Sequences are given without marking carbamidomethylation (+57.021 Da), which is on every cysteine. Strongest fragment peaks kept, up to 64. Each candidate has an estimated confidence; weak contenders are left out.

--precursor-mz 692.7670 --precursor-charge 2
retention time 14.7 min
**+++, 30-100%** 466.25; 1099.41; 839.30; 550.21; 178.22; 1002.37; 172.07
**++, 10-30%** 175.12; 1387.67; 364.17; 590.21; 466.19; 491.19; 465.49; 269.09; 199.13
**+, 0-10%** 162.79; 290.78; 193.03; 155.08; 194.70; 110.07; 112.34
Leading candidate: GNNPYGCEECGK
Confidence: 90%
PTMs: only the fixed ones
Formula: C54H81N17O22S2
Calculated monoisotopic mass: 1383.5183 Da
Precursor error: +0.8 ppm
Share of listed intensity explained: 39%
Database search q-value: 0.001
Neutral mass: 1383.519 Da
Specificity: one end was not made by the enzyme
Order not fixed by the main ion series: G1-N2, G6-E9, C10-K12
Identified fragments: {"b2": 172.07, "b3-17": 269.09, "y3": 364.17, "y9^2": 550.21, "y7": 839.30, "y8": 1002.37}

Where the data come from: Experimental condition: run type: standard; material: synthetic tryptic peptide pool. Measured on Orbitrap Fusion ETD (HCD). The sample consists of synthetic peptides.